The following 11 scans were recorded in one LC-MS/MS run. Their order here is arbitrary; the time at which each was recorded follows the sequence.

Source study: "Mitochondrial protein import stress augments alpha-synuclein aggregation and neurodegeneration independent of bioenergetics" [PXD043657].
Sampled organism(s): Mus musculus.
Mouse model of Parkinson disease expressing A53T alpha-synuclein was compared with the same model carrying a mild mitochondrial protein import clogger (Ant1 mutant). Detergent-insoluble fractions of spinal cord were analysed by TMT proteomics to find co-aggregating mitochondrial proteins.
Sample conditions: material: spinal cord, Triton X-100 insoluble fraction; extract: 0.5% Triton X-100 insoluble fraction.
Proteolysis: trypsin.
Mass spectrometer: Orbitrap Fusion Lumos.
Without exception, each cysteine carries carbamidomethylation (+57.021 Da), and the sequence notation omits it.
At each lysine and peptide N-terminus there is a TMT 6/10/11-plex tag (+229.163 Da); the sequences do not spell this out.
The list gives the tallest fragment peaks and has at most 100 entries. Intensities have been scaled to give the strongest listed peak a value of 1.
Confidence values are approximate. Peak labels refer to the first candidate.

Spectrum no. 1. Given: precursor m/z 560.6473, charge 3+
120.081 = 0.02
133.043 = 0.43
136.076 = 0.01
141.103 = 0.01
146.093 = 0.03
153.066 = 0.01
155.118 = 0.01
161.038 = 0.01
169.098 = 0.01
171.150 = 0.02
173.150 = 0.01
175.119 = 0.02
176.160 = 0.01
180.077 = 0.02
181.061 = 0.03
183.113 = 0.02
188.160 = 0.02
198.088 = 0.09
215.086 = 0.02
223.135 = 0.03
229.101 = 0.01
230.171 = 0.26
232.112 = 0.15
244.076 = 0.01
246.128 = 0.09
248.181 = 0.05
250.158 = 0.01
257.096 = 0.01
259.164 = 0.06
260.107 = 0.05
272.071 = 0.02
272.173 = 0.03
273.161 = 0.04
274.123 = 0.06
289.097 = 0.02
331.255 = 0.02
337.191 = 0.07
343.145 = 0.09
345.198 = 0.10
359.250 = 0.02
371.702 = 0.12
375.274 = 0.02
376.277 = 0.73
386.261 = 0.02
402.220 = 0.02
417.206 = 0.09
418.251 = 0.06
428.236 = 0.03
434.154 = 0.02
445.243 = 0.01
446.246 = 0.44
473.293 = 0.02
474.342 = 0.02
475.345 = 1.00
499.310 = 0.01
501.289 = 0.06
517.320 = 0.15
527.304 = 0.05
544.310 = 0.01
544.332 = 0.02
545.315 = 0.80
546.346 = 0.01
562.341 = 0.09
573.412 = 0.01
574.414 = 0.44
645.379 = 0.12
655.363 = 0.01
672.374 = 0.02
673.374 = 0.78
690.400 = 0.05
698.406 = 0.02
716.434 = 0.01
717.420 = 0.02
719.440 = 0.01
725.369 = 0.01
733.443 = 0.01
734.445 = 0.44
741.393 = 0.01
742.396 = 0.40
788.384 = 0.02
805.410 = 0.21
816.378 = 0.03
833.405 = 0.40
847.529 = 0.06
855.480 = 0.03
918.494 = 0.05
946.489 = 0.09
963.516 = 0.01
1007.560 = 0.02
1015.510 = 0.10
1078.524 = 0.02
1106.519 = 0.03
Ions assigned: y1 +K (376.277), y2 +V (475.345), y3 +V (574.414), y4 +C (734.445), y5 +L (847.529), y6 +C (1007.560), b1 +D (345.198), b2 +T (446.246), b3 +V (545.315), b4 +Q (673.374), b5 +C (833.405), b6 +L (946.489), b7 +C (1106.519), y1-NH3 (359.250), y4-H2O (716.434), y4-NH3 (717.420), b2-H2O (428.236), b3-H2O (527.304), b4-H2O (655.363), b5-NH3 (816.378), a2 (418.251), a3 (517.320), a4 (645.379), a5 (805.410), a6 (918.494), a7 (1078.524), int(CV-CO) (232.112), int(CL-CO) (246.128), int(CV) (260.107), int(CL) (274.123), int(QC) (289.097), int(CLC) (434.154), immonium C(cam) (133.043), intact tag (230.171)
Assignment: DTVQCLCVVK
Match probability: 99%
Other possibilities: n/a
Retention time: 84.6 min

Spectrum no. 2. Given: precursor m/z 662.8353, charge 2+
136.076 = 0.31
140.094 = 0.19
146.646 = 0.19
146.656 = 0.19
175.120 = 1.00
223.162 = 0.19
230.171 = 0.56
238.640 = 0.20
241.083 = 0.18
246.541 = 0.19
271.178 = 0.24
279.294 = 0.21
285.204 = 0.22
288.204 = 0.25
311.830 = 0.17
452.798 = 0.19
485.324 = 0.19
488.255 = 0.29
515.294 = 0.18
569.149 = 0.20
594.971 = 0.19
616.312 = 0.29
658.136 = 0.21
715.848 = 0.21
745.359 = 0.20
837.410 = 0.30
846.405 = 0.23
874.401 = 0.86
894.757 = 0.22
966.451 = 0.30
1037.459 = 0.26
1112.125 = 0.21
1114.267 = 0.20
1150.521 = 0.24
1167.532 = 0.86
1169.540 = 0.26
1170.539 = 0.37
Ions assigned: y1 +R (175.120), y2 +I (288.204), y6 (837.410), y7 +E (966.451), b2 +EE (488.255), b3 +Q (616.312), b4 +E (745.359), b5 +E (874.401), b6 +Y (1037.459), y2-NH3 (271.178), a5 (846.405), immonium Y (136.076), intact tag (230.171)
Assignment: EEQEEYIR
Match probability: 99%
Other possibilities: n/a
Retention time: 42.9 min

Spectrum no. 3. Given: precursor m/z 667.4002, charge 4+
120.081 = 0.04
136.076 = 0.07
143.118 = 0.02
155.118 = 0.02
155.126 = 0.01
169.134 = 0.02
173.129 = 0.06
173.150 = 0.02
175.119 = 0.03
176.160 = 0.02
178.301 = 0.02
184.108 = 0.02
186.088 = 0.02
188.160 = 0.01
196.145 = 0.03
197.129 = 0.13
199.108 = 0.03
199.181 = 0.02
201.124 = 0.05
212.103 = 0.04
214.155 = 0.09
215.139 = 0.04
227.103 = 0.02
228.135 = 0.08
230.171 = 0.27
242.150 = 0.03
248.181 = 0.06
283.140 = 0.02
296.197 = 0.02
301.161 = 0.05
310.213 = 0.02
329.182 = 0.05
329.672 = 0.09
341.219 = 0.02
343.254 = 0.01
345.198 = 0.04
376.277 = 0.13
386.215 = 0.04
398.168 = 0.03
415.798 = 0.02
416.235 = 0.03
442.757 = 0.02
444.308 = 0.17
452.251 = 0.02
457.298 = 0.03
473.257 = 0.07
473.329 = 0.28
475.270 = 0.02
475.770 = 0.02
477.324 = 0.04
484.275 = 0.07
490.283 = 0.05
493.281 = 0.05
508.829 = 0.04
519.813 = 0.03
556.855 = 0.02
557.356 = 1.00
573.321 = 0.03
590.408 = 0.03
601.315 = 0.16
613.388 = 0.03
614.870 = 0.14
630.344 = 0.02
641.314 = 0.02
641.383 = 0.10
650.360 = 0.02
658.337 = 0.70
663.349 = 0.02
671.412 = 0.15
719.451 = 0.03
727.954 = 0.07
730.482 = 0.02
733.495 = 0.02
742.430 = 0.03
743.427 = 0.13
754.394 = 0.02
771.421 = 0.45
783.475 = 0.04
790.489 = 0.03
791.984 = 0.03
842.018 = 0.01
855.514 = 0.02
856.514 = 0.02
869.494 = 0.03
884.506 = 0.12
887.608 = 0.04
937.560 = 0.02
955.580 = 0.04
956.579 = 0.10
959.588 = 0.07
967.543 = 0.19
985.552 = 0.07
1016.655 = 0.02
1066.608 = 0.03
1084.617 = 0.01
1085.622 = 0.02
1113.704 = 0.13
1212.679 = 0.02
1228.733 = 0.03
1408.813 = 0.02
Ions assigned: y1 +K (376.277), y2 +P (473.329), y3 2+ +K (415.798), y4 +G (887.608), y4 2+ (444.308), y5 +E (1016.655), y5 2+ (508.829), y6 +P (1113.704), y6 2+ (557.356), y7 +D (1228.733), y7 2+ (614.870), y8 2+ +L (671.412), y9 2+ +I (727.954), y10 2+ +Q (791.984), b1 +D (345.198), b2 +A (416.235), b3 +G (473.257), b4 +Q (601.315), b5 +G (658.337), b6 +L (771.421), b7 +L (884.506), b8 +T (985.552), b9 +V (1084.617), b10 +Q (1212.679), y10-NH3 2+ (783.475), b5-NH3 (641.314), b6-NH3 (754.394), b8-H2O (967.543), b9-H2O (1066.608), a4 (573.321), a5 (630.344), a6 (743.427), a7 (856.514), int(TV-CO) (173.129), int(GQ) (186.088), int(LT-H2O) (197.129), int(PE-CO) (199.108), int(TV) (201.124), int(QI-CO) (214.155), int(LT) (215.139), int(PE) (227.103), int(VQ) (228.135), int(QI) (242.150), int(TVQ) (329.182), int(VQI) (341.219), int(PEGK) (641.383), intact tag (230.171), b9 iso1 (1085.622)
Assignment: DAGQGLLTVQILDPEGKPK
Match probability: 99%
Other possibilities: n/a
Retention time: 108.9 min

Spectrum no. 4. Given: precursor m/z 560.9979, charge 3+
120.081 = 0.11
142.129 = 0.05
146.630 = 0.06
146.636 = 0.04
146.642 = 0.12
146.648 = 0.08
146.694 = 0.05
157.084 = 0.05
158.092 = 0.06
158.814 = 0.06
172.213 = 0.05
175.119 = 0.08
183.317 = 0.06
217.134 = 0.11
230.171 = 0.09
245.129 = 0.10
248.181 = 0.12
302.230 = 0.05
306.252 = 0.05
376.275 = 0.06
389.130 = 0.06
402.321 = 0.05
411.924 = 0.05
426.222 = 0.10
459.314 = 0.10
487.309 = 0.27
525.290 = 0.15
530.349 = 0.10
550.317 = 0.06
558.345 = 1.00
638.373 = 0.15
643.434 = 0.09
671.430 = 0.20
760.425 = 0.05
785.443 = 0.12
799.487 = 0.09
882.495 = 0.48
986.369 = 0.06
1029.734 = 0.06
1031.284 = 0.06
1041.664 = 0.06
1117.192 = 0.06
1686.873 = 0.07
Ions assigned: y1 +R (175.119), y4 +GGH (426.222), y5 +V (525.290), y6 +L (638.373), y7 +F (785.443), y8 +P (882.495), b3 +GSL (487.309), b4 +A (558.345), b5 +L (671.430), b6 +Q (799.487), y1-NH3 (158.092), a3 (459.314), a4 (530.349), a5 (643.434), int(PF-CO) (217.134), int(PF) (245.129), immonium F (120.081), intact tag (230.171)
Assignment: GSLALQPFLVGGHR
Match probability: 99%
Other possibilities: n/a
Retention time: 90.4 min

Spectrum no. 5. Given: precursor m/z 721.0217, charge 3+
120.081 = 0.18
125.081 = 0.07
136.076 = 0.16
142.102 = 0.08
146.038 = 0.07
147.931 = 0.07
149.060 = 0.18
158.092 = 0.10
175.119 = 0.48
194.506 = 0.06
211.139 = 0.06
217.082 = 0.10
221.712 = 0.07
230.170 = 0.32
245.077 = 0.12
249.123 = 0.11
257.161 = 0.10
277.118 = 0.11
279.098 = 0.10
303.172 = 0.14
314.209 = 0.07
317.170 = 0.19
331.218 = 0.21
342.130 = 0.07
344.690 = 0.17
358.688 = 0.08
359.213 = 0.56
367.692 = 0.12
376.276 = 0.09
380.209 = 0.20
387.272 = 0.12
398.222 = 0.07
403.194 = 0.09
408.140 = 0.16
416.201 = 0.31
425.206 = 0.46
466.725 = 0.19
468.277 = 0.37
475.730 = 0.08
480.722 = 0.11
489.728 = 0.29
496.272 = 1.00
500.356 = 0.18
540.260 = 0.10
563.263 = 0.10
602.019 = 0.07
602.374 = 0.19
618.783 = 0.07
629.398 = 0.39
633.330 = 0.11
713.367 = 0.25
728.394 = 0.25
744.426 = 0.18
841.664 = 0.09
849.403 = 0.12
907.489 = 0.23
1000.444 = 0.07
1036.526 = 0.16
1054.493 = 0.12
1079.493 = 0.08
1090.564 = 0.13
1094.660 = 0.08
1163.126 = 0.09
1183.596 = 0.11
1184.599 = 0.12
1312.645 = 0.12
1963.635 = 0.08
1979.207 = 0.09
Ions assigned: y1 +R (175.119), y3 +IV (387.272), y4 +L (500.356), y5 +E (629.398), y6 +D (744.426), y7 +Y (907.489), y8 +E (1036.526), y9 +F (1183.596), y10 +E (1312.645), b1 +E (359.213), b2 +H (496.272), b3 +H (633.330), b3 2+ (317.170), b4 2+ +T (367.692), b5 +D (849.403), b5 2+ (425.206), b6 2+ +E (489.728), b7 2+ +F (563.263), y1-NH3 (158.092), y2-NH3 (257.161), b4-H2O 2+ (358.688), b5-H2O 2+ (416.201), b6-H2O 2+ (480.722), b8-H2O 2+ (618.783), a1 (331.218), a2 (468.277), int(TD) (217.082), int(DE) (245.077), int(EF-CO) (249.123), int(EF) (277.118), int(YD) (279.098), int(EYD) (408.140), immonium F (120.081), immonium Y (136.076), intact tag (230.170), y9 iso1 (1184.599)
Assignment: EHHTDEFEYDELIVR
Match probability: 99%
Other possibilities: n/a
Retention time: 86.0 min

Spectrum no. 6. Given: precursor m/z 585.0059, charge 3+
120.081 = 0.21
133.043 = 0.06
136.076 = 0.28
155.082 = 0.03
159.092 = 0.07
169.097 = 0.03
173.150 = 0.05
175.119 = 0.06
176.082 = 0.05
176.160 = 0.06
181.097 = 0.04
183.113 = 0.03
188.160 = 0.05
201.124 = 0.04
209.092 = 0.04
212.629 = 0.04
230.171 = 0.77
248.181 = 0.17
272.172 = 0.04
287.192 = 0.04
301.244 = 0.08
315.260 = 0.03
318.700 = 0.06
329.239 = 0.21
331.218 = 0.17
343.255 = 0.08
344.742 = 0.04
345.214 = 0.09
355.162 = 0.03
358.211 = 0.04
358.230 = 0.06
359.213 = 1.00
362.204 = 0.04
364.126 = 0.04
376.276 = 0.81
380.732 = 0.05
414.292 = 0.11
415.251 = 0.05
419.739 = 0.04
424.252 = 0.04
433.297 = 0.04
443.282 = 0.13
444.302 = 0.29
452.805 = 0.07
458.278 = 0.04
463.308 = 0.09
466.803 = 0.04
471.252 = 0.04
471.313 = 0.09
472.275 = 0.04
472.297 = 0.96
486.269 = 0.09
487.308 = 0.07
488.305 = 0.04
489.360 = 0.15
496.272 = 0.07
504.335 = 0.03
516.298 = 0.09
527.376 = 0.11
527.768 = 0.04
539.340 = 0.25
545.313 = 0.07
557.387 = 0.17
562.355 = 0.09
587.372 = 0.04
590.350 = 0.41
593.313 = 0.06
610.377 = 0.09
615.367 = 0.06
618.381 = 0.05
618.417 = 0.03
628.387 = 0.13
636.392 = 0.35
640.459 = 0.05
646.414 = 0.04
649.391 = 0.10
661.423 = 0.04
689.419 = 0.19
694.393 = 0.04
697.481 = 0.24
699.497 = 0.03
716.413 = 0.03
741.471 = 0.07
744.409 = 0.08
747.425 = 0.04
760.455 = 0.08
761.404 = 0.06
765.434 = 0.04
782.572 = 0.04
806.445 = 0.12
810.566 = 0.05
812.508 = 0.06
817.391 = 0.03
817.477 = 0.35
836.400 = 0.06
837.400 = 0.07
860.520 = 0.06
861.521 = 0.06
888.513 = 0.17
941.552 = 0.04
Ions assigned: y1 +K (376.276), y2 +I (489.360), y3 +C (649.391), y5 2+ +EY (471.252), b1 +V (329.239), b4 +PTT (628.387), b5 +L (741.471), b6 +A (812.508), b7 +E (941.552), b4-H2O (610.377), a1 (301.244), immonium C(cam) (133.043), immonium Y (136.076), intact tag (230.171)
Assignment: VPTTLAEYCIK
Match probability: 98%
Other possibilities: n/a
Probably co-isolated: VNFVAGAVEPYK (3+, m/z 584.68): b2 (443.282), y2 (539.340), b3 (590.350), y3 (636.392), b4 (689.419), b5 (760.455), y4 (765.434), b6 (817.477), b7 (888.513)
Retention time: 100.3 min

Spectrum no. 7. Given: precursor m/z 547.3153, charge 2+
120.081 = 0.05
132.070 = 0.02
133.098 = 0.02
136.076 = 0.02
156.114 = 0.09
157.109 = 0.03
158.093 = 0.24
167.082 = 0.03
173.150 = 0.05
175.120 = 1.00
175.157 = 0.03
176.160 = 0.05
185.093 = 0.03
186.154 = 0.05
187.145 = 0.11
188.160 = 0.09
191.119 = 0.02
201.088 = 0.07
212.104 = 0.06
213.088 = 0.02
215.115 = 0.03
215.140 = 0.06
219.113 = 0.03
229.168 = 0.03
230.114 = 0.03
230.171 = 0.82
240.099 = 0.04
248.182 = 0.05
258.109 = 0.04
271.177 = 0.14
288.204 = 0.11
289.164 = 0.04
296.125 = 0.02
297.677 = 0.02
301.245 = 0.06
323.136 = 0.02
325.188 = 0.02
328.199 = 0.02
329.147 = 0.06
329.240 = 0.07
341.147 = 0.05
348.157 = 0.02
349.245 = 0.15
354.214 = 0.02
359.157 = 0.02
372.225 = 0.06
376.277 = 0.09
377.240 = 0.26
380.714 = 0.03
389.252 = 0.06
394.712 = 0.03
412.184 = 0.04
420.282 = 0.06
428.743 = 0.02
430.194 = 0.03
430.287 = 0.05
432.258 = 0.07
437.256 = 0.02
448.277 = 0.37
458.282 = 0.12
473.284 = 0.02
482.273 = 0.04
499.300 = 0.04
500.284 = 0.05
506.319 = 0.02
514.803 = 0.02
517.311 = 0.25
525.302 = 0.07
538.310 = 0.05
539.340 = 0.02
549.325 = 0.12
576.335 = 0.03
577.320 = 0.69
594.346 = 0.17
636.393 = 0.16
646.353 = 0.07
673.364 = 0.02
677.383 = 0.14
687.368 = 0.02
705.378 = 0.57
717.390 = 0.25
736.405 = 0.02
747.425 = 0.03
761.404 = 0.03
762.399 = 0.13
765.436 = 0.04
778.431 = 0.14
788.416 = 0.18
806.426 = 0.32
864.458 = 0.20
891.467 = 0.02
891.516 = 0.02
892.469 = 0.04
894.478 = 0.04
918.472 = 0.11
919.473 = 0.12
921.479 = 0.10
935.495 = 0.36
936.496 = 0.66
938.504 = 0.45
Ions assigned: y1 +R (175.120), y2 +L (288.204), y3 +T (389.252), y4 +Q (517.311), y5 +E (646.353), y6 +A (717.390), b1 +F (377.240), b2 +A (448.277), b3 +E (577.320), b4 +Q (705.378), b5 +T (806.426), y1-H2O (157.109), y1-NH3 (158.093), y2-NH3 (271.177), y3-NH3 (372.225), y4-H2O (499.300), y4-NH3 (500.284), b4-H2O (687.368), b5-H2O (788.416), a1 (349.245), a2 (420.282), a3 (549.325), a4 (677.383), a5 (778.431), parent-H2O 2+ (538.310), int(TL-CO) (187.145), int(AE) (201.088), int(QT-H2O) (212.104), int(TL) (215.140), int(QT) (230.114), int(EQ-H2O) (240.099), int(EQ) (258.109), int(AEQ) (329.147), int(EQT-H2O) (341.147), int(EQT) (359.157), int(AEQT) (430.194), immonium F (120.081), intact tag (230.171)
Assignment: FAEQTLR
Match probability: 99%
Other possibilities: n/a
Retention time: 55.4 min

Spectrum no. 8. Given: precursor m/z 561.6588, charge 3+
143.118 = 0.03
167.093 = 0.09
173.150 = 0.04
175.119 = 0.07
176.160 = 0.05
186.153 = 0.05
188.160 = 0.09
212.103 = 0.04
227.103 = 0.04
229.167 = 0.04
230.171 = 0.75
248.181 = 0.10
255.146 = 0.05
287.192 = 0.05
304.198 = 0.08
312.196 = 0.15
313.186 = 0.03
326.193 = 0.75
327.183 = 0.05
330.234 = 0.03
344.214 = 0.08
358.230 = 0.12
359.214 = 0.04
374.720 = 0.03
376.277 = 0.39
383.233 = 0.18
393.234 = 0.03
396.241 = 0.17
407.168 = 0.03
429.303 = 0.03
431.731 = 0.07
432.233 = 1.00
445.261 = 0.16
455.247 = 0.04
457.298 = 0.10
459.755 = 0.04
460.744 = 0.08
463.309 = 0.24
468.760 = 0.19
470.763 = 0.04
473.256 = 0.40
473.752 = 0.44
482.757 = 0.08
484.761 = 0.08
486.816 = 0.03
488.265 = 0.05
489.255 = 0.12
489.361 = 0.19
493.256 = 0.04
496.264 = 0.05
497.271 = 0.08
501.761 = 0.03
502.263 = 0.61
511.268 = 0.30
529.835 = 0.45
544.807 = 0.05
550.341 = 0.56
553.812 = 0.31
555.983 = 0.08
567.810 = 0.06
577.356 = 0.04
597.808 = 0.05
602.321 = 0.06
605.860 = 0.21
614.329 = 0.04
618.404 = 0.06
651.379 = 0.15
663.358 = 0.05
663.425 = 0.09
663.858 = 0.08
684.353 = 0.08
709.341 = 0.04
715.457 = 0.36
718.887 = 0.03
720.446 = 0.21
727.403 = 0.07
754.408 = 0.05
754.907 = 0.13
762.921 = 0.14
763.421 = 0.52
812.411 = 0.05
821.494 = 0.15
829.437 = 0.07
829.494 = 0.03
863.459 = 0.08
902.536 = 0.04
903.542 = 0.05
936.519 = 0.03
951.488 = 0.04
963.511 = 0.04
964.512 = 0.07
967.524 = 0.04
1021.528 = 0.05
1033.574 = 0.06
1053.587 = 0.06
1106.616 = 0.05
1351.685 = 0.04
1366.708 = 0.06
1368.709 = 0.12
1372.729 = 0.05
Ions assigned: y1 +K (376.277), y2 +L (489.361), y3 +E (618.404), y4 +P (715.457), y4 2+ (358.230), y8 2+ (605.860), b1 +G (287.192), b2 +G (344.214), b3 +E (473.256), b5 +PN (684.353), b6 +Q (812.411), b7 2+ +R (484.761), b9 2+ +PE (597.808), b3-H2O (455.247), b7-NH3 (951.488), a3 (445.261), parent-NH3 3+ (555.983), intact tag (230.171)
Assignment: GGEPNQRPELK
Match probability: 99%
Other possibilities: n/a
Retention time: 42.2 min

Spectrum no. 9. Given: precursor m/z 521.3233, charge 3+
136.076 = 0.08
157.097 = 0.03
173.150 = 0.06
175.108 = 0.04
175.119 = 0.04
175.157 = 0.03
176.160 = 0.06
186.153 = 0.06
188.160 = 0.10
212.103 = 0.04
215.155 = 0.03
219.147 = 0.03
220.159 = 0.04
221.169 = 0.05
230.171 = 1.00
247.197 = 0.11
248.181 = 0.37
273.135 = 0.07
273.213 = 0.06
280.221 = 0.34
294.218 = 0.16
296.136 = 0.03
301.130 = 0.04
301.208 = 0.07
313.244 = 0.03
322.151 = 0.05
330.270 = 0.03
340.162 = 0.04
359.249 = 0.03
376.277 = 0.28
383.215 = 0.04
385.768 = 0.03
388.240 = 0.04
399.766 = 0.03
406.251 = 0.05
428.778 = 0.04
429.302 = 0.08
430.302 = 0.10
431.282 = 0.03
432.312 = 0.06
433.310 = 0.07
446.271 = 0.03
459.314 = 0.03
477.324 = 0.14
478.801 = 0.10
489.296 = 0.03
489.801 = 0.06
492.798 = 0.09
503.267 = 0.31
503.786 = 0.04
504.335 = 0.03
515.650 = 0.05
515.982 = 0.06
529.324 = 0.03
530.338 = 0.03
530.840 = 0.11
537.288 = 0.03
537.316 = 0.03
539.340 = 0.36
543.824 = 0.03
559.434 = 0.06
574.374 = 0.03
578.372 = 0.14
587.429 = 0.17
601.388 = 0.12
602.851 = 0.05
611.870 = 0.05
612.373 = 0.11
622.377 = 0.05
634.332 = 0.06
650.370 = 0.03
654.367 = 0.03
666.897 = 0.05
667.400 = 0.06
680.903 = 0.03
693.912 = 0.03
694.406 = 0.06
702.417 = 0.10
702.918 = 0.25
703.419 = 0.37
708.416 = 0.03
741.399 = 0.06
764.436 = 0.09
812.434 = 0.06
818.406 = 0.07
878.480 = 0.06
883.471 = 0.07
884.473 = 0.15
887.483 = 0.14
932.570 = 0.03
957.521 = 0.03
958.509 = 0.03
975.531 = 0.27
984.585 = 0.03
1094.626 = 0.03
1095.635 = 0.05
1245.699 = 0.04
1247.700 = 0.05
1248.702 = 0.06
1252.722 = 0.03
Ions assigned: y1 +K (376.277), y2 +T (477.324), y3 +T (578.372), y5 +GE (764.436), y6 +N (878.480), y7 +P (975.531), b1 +K (587.429), b1 2+ (294.218), b3 2+ +PN (399.766), b5 +GE (984.585), b5 2+ (492.798), y1-NH3 (359.249), y2-H2O (459.314), y7-H2O (957.521), y7-NH3 (958.509), a1 (559.434), parent-NH3 3+ (515.650), intact tag (230.171), parent-NH3 3+ iso1 (515.982)
Assignment: KPNGETTK
Match probability: 99%
Other possibilities: n/a
Retention time: 32.0 min

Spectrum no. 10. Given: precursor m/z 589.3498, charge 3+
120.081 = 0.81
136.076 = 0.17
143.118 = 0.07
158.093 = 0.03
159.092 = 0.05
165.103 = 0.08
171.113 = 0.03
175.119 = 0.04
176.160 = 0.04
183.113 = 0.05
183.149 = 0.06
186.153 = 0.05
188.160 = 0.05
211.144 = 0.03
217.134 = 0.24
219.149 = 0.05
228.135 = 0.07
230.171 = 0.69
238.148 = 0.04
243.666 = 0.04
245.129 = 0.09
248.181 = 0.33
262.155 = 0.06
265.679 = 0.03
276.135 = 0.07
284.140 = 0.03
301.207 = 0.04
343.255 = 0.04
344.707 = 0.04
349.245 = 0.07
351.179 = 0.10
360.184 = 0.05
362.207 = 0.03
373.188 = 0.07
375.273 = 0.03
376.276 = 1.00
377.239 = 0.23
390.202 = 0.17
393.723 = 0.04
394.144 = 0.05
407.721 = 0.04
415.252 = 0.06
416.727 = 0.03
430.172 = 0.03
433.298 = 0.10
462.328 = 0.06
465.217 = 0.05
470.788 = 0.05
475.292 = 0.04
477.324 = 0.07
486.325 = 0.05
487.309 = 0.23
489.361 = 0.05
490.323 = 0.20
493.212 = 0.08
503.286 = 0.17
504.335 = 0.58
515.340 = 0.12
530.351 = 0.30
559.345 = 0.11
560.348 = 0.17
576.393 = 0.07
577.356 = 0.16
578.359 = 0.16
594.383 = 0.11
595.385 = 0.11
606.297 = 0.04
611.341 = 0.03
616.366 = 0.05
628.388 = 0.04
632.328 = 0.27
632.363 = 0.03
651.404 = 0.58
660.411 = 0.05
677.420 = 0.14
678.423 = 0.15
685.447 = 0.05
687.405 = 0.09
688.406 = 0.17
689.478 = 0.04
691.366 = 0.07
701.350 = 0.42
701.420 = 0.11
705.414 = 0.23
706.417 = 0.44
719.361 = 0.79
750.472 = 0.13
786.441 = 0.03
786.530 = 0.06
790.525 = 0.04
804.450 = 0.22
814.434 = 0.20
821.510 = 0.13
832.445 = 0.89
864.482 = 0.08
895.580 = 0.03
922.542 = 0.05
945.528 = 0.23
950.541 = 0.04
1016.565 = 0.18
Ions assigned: y1 +K (376.276), y2 +Q (504.335), y3 +F (651.404), y4 +V (750.472), y5 +A (821.510), b1 +C (390.202), b2 +I (503.286), b3 +E (632.328), b4 +S (719.361), b5 +L (832.445), b6 +I (945.528), b7 +A (1016.565), y2-H2O (486.325), y2-NH3 (487.309), y8-NH3 2+ (559.345), b4-H2O (701.350), b5-H2O (814.434), a1 (362.207), a2 (475.292), a4 (691.366), a5 (804.450), int(AV-CO) (143.118), int(AV) (171.113), int(FQ) (276.135), immonium F (120.081), intact tag (230.171)
Assignment: CIESLIAVFQK
Match probability: 99%
Other possibilities: n/a
Retention time: 124.1 min

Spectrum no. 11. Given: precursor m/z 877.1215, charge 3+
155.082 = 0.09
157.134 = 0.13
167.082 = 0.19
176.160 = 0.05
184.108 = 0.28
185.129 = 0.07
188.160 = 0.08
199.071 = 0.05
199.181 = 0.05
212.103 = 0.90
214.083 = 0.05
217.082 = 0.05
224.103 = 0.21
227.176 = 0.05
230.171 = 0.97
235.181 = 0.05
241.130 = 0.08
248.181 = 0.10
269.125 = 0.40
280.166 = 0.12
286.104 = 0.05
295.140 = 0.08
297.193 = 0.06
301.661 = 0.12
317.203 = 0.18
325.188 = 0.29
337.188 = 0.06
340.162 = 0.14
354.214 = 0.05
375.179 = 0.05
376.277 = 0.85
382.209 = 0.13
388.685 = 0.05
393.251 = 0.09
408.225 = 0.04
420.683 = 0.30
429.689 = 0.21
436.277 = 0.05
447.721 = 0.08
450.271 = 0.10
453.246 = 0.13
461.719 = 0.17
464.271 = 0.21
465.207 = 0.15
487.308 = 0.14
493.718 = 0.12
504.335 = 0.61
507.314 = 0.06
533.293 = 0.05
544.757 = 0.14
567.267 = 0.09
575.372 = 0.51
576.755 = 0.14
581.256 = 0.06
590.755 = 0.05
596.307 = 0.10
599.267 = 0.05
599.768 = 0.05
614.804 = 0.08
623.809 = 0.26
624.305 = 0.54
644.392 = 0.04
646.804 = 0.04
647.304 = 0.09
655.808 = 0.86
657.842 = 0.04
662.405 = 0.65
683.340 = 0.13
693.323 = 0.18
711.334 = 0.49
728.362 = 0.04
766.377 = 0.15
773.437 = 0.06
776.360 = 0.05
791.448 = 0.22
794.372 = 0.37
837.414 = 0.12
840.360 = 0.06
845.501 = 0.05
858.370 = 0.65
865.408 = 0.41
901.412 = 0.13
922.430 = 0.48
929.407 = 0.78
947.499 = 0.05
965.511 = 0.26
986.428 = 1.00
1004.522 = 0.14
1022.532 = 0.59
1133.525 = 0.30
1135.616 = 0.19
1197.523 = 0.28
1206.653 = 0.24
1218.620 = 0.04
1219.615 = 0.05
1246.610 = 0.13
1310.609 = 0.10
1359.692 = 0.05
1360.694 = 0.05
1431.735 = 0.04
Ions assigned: y1 +K (376.277), y2 +Q (504.335), y3 +A (575.372), y4 +S (662.405), y5 +E (791.448), y7 +SS (965.511), y8 +G (1022.532), y9 +I (1135.616), y10 +A (1206.653), b1 +S (317.203), b2 +F (464.271), b3 +C (624.305), b4 +S (711.334), b5 +M(ox) (858.370), b6 +A (929.407), b7 +G (986.428), b9 +PN (1197.523), b10 +L (1310.609), y2-NH3 (487.308), y4-H2O (644.392), y5-H2O (773.437), y7-H2O (947.499), y8-H2O (1004.522), b4-H2O (693.323), b5-CH4SO (794.372), b5-H2O (840.360), b6-CH4SO (865.408), b7-CH4SO (922.430), b9-CH4SO (1133.525), b10-CH4SO (1246.610), b11-CH4SO (1359.692), a2 (436.277), a3 (596.307), a4 (683.340), a6 (901.412), int(GP) (155.082), int(IA-CO) (157.134), int(PN-CO) (184.108), int(IA) (185.129), int(SE-H2O) (199.071), int(LI-CO) (199.181), int(PN) (212.103), int(SE) (217.082), int(LI) (227.176), int(GPN) (269.125), int(PNL) (325.188), int(AGPN) (340.162), int(GPNL) (382.209), intact tag (230.171), b11-CH4SO iso1 (1360.694)
Assignment: SFCSM(ox)AGPNLIAIGSSESAQK
Match probability: 99%
Other possibilities: n/a
Retention time: 91.5 min